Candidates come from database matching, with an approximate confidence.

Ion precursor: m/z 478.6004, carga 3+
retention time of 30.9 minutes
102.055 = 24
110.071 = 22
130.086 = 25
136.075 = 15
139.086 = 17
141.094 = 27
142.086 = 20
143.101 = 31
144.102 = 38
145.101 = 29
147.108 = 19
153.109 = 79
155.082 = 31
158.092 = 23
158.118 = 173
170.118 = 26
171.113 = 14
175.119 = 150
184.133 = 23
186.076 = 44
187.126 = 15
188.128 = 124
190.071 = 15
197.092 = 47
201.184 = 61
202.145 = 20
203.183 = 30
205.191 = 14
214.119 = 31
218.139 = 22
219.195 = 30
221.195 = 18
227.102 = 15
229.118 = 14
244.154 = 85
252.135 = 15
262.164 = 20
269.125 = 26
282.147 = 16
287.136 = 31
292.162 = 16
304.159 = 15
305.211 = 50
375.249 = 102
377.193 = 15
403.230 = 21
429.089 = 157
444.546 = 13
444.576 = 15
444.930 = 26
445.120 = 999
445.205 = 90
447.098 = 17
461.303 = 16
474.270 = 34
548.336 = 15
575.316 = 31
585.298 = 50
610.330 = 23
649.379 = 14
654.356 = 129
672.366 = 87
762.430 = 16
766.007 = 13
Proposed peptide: [+42.0106]-ATK[+304.2054]DPTAVER
Posterior probability: 99%
Formula: C54[13C]7H104N17[15N]O21
Calculated monoisotopic mass: 1432.7829 Da
Explained intensity: 19%
Bonds covered: 6 of 9
Measured neutral mass: 1432.779 Da
Order not shown by the fragments: A1-D4
Annotated peaks: 175.119 is y1; 304.159 is y2; 403.230 is y3; 474.270 is y4; 575.316 is y5; 672.366 is y6; 762.430 is b4; 158.092 is y1-17; 287.136 is y2-17; 654.356 is y6-18; 197.092 is b2-18; 102.055 is imm. E; 305.211 is tag ion

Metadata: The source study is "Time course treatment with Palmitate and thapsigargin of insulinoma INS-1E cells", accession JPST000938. Species: Rattus rattus. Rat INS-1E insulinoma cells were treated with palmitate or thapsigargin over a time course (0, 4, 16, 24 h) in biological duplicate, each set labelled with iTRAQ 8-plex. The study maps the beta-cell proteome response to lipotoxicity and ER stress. The sample: material: INS-1E insulinoma cells; strain: INS-1E. Protease for the digest: trypsin. Mass spectrometer: LTQ Orbitrap Velos. Fragmentation method: HCD.